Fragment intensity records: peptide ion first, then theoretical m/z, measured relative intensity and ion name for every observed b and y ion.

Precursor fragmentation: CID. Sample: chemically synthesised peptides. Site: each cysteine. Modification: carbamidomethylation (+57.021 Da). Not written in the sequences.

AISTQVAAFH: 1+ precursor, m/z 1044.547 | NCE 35
303.145|2.9 (y2)
373.208|0.9 (b4)
374.182|13.6 (y3)
445.219|36.1 (y4)
501.267|5.3 (b5)
544.288|19.7 (y5)
600.335|13.4 (b6)
671.372|22.3 (b7)
672.346|6.8 (y6)
742.409|52.5 (b8)
773.394|27.6 (y7)
860.426|41.4 (y8)
889.478|100.0 (b9)
973.510|2.5 (y9)

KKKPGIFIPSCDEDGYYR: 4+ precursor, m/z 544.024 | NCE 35
175.119|5.1 (y1)
180.460|0.1 (b5(3+))
218.155|0.1 (b6(3+))
251.126|1.2 (y3(2+))
267.178|0.3 (b7(3+))
270.187|0.4 (b5(2+))
279.637|1.9 (y4(2+))
337.151|10.4 (y5(2+))
337.223|10.4 (b9(3+))
338.182|12.0 (y2)
366.234|5.2 (b10(3+))
385.292|2.5 (b3)
400.263|2.4 (b7(2+))
401.672|3.9 (y6(2+))
419.578|3.3 (b11(3+))
456.805|16.4 (b8(2+))
457.920|25.7 (b12(3+))
459.185|5.7 (y7(2+))
482.345|5.5 (b4)
500.934|100.0 (b13(3+))
501.246|100.0 (y3)
505.331|5.0 (b9(2+))
539.201|0.6 (y8(2+))
539.276|0.6 (b14(3+))
539.366|0.6 (b5)
548.847|4.1 (b10(2+))
558.267|19.2 (y4)
558.284|19.2 (b15(3+))
612.638|12.6 (b16(3+))
628.863|18.1 (b11(2+))
631.243|9.2 (y10(2+))
639.633|4.6 (y16(3+))
652.450|1.9 (b6)
666.992|5.8 (b17(3+))
673.294|36.4 (y5)
686.376|13.1 (b12(2+))
687.785|4.3 (y11(2+))
750.898|25.5 (b13(2+))
761.319|1.3 (y12(2+))
799.519|0.6 (b7)
802.337|4.0 (y6)
808.411|1.2 (b14(2+))
836.922|1.0 (b15(2+))
846.372|0.3 (y14(2+))
894.898|0.1 (y15(2+))
912.603|1.5 (b8)
917.364|2.9 (y7)
918.453|1.5 (b16(2+))
1164.426|0.1 (y9)
1261.479|0.2 (y10)

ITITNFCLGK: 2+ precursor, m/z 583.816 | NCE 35
204.134|9.2 (y2)
215.139|20.7 (b2)
317.218|8.2 (y3)
328.223|1.4 (b3)
369.684|0.2 (y6(2+))
420.208|0.6 (y7(2+))
429.271|10.1 (b4)
477.249|63.1 (y4)
527.273|11.6 (y9(2+))
543.314|5.2 (b5)
624.317|23.0 (y5)
690.382|3.9 (b6)
738.360|40.7 (y6)
839.408|83.3 (y7)
850.413|3.4 (b7)
952.492|100.0 (y8)
963.497|5.9 (b8)
1020.518|2.8 (b9)
1053.540|14.9 (y9)

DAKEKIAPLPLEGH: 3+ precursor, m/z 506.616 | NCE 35
156.077|6.7 (y1)
158.087|0.1 (b3(2+))
187.071|3.4 (b2)
213.098|7.0 (y2)
228.116|0.2 (y4(2+))
276.642|29.2 (y5(2+))
315.166|1.1 (b3)
333.184|1.3 (y6(2+))
342.141|4.5 (y3)
343.198|1.7 (b6(2+))
378.716|9.1 (b7(2+))
381.711|20.5 (y7(2+))
417.229|9.1 (y8(2+))
427.243|6.6 (b8(2+))
455.225|7.2 (y4)
483.785|45.6 (b9(2+))
532.311|2.1 (b10(2+))
537.819|1.5 (y10(2+))
552.278|100.0 (y5)
572.304|3.6 (b5)
602.340|5.9 (y11(2+))
653.374|11.1 (b12(2+))
665.362|5.5 (y6)
666.388|10.4 (y12(2+))
681.885|5.6 (b13(2+))
685.388|5.1 (b6)
701.906|0.5 (y13(2+))
756.425|18.8 (b7)
762.414|18.1 (y7)
833.452|2.5 (y8)
853.478|2.1 (b8)
946.536|0.7 (y9)
966.562|9.1 (b9)
1063.615|0.1 (b10)
1074.631|0.1 (y10)
1176.699|0.1 (b11)

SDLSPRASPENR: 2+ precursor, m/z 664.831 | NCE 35
203.066|0.2 (b2)
289.162|11.4 (y2)
316.150|0.6 (b3)
328.672|0.1 (b6(2+))
337.167|0.1 (y6(2+))
364.190|0.1 (b7(2+))
403.182|0.6 (b4)
407.706|0.2 (b8(2+))
415.217|0.1 (y7(2+))
418.204|0.1 (y3)
456.233|0.1 (b9(2+))
463.744|2.5 (y8(2+))
500.235|1.4 (b5)
507.260|1.3 (y9(2+))
515.257|1.6 (y4)
563.802|100.0 (y10(2+))
602.289|1.3 (y5)
621.315|0.5 (y11(2+))
656.336|11.6 (b6)
673.326|1.9 (y6)
727.373|0.5 (b7)
814.405|1.7 (b8)
829.427|0.1 (y7)
911.458|0.5 (b9)
926.480|0.1 (y8)
1013.512|0.5 (y9)
1040.501|14.6 (b10)
1126.596|0.1 (y10)
1154.544|2.3 (b11)

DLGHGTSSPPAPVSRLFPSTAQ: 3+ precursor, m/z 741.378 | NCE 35
218.114|0.3 (y2)
229.118|0.1 (b2)
286.140|0.2 (b3)
291.138|0.1 (b6(2+))
319.161|0.5 (y3)
406.193|0.5 (y4)
423.199|0.2 (b4)
426.696|0.2 (b9(2+))
460.253|0.1 (y8(2+))
475.222|0.2 (b10(2+))
480.220|0.1 (b5)
503.246|31.8 (y5)
510.741|0.6 (b11(2+))
553.304|0.1 (y10(2+))
559.267|0.4 (b12(2+))
581.268|0.1 (b6)
601.830|1.4 (y11(2+))
608.801|0.4 (b13(2+))
650.314|4.9 (y6)
652.318|0.7 (b14(2+))
668.300|0.7 (b7)
730.368|2.5 (b15(2+))
734.401|0.6 (y14(2+))
755.332|0.5 (b8)
763.398|0.5 (y7)
777.917|0.5 (y15(2+))
786.910|11.5 (b16(2+))
821.433|0.1 (y16(2+))
852.385|0.4 (b9)
860.444|100.0 (b17(2+))
900.468|0.3 (y18(2+))
908.971|3.7 (b18(2+))
919.500|0.3 (y8)
949.437|0.1 (b10)
952.487|2.1 (b19(2+))
997.508|0.2 (y20(2+))
1003.010|6.8 (b20(2+))
1006.532|0.5 (y9)
1020.474|1.8 (b11)
1038.529|22.8 (b21(2+))
1105.600|0.1 (y10)
1117.527|0.1 (b12)
1202.653|0.6 (y11)
1216.596|0.1 (b13)
1273.690|0.1 (y12)
1370.743|0.1 (y13)
1719.881|0.1 (b17)

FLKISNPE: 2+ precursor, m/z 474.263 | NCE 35
148.060|0.6 (y1)
245.113|81.1 (y2)
261.160|11.3 (b2)
344.187|0.2 (y6(2+))
352.211|0.7 (b6(2+))
359.156|10.4 (y3)
389.255|3.2 (b3)
400.729|10.6 (y7(2+))
400.737|10.6 (b7(2+))
446.188|4.2 (y4)
502.339|4.9 (b4)
559.272|4.1 (y5)
589.371|13.4 (b5)
687.367|36.9 (y6)
703.414|100.0 (b6)
800.451|1.8 (y7)
800.466|1.8 (b7)

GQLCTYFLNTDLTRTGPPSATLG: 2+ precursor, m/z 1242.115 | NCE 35
361.208|0.7 (y4)
448.240|1.3 (y5)
459.202|2.5 (b4)
529.285|2.6 (y11(2+))
545.293|7.9 (y6)
560.250|4.5 (b5)
585.828|2.9 (y12(2+))
642.346|88.0 (y7)
643.341|30.4 (y13(2+))
699.367|24.9 (y8)
723.313|7.8 (b6)
800.415|40.0 (y9)
807.428|2.9 (y16(2+))
842.412|6.1 (b14(2+))
870.381|13.0 (b7)
880.963|3.2 (y17(2+))
921.446|8.0 (b16(2+))
956.516|72.9 (y10)
962.494|7.0 (y18(2+))
969.973|6.6 (b17(2+))
983.466|23.8 (b8)
1013.018|9.2 (y19(2+))
1018.499|8.0 (b18(2+))
1057.564|57.7 (y11)
1062.015|13.9 (b19(2+))
1093.033|13.7 (y20(2+))
1097.508|58.6 (b9)
1097.533|58.6 (b20(2+))
1148.057|21.7 (b21(2+))
1149.575|15.2 (y21(2+))
1170.648|36.1 (y12)
1198.556|20.6 (b10)
1213.605|15.3 (y22(2+))
1285.675|48.1 (y13)
1313.583|12.6 (b11)
1386.722|61.7 (y14)
1426.667|13.1 (b12)
1500.765|88.9 (y15)
1527.715|18.1 (b13)
1613.849|52.1 (y16)
1683.816|84.4 (b14)
1760.918|39.6 (y17)
1784.864|52.8 (b15)
1841.885|100.0 (b16)
1923.981|14.8 (y18)
1938.938|4.3 (b17)

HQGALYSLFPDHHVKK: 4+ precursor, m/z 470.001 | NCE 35
138.108|0.2 (y2(2+))
147.113|0.8 (y1)
162.077|0.2 (b3(2+))
197.595|1.0 (b4(2+))
216.803|0.2 (y5(3+))
254.137|1.8 (b5(2+))
256.171|1.5 (y4(2+))
266.125|1.2 (b2)
275.208|0.3 (y2)
287.496|0.8 (y7(3+))
323.146|1.8 (b3)
324.701|17.2 (y5(2+))
335.669|7.0 (b6(2+))
336.519|6.8 (y8(3+))
374.214|6.1 (y9(3+))
374.276|6.1 (y3)
379.185|13.7 (b7(2+))
382.214|0.8 (y6(2+))
394.183|16.2 (b4)
403.224|33.7 (y10(3+))
430.741|31.1 (y7(2+))
435.727|6.9 (b8(2+))
457.579|34.3 (y11(3+))
495.273|13.9 (y12(3+))
504.275|55.6 (y8(2+))
507.267|50.1 (b5)
509.261|11.6 (b9(2+))
511.335|0.8 (y4)
518.952|0.4 (y13(3+))
537.960|0.1 (y14(3+))
557.788|0.2 (b10(2+))
560.817|41.9 (y9(2+))
577.630|3.4 (b15(3+))
580.646|1.3 (y15(3+))
604.333|100.0 (y10(2+))
615.301|0.5 (b11(2+))
648.394|4.9 (y5)
670.331|15.0 (b6)
683.831|0.4 (b12(2+))
685.864|26.5 (y11(2+))
742.406|1.1 (y12(2+))
752.360|0.1 (b13(2+))
757.363|5.5 (b7)
763.421|0.2 (y6)
801.894|0.1 (b14(2+))
806.436|0.1 (y14(2+))
860.474|0.5 (y7)
870.447|4.3 (b8)
870.465|4.3 (y15(2+))
1007.542|0.1 (y8)
1017.515|0.5 (b9)

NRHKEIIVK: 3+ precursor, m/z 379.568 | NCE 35
136.079|0.2 (b2(2+))
147.113|29.7 (y1)
180.136|2.3 (y3(2+))
204.609|6.0 (b3(2+))
246.181|19.2 (y2)
268.656|85.3 (b4(2+))
271.151|18.4 (b2)
301.200|69.8 (y5(2+))
333.178|70.9 (b5(2+))
359.265|27.8 (y3)
365.247|67.3 (y6(2+))
389.720|34.2 (b6(2+))
408.210|43.2 (b3)
433.777|21.2 (y7(2+))
446.262|59.2 (b7(2+))
472.349|37.6 (y4)
495.796|100.0 (b8(2+))
511.827|1.6 (y8(2+))
536.305|8.4 (b4)
601.392|44.1 (y5)
665.348|1.5 (b5)
729.487|5.2 (y6)
778.432|2.0 (b6)

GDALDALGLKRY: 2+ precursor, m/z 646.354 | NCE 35
244.093|7.0 (b3)
338.182|9.6 (y2)
357.177|4.1 (b4)
375.237|1.3 (y6(2+))
410.756|10.7 (y7(2+))
466.277|13.7 (y3)
468.269|11.2 (y8(2+))
472.204|5.6 (b5)
524.811|17.1 (y9(2+))
543.241|7.9 (b6)
555.817|26.7 (b11(2+))
560.330|100.0 (y10(2+))
579.361|7.0 (y4)
617.843|5.3 (y11(2+))
636.383|52.8 (y5)
656.325|2.9 (b7)
713.346|3.8 (b8)
749.467|23.4 (y6)
820.504|37.5 (y7)
826.430|3.3 (b9)
935.531|28.7 (y8)
954.525|0.9 (b10)
1048.615|3.0 (y9)
1110.627|0.2 (b11)
1119.652|1.0 (y10)
1234.679|0.2 (y11)

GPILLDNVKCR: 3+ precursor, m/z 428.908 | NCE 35
155.081|7.6 (b2)
175.119|0.1 (y1)
232.126|0.1 (y3(2+))
268.166|8.7 (b3)
281.660|0.2 (y4(2+))
335.150|0.7 (y2)
338.682|4.7 (y5(2+))
381.250|6.6 (b4)
396.195|8.5 (y6(2+))
452.737|32.5 (y7(2+))
463.245|0.9 (y3)
494.334|2.3 (b5)
509.279|100.0 (y8(2+))
562.313|0.3 (y4)
565.821|65.5 (y9(2+))
609.361|0.7 (b6)
614.348|0.2 (y10(2+))
676.356|0.3 (y5)
723.404|0.1 (b7)
791.383|0.3 (y6)
904.467|0.1 (y7)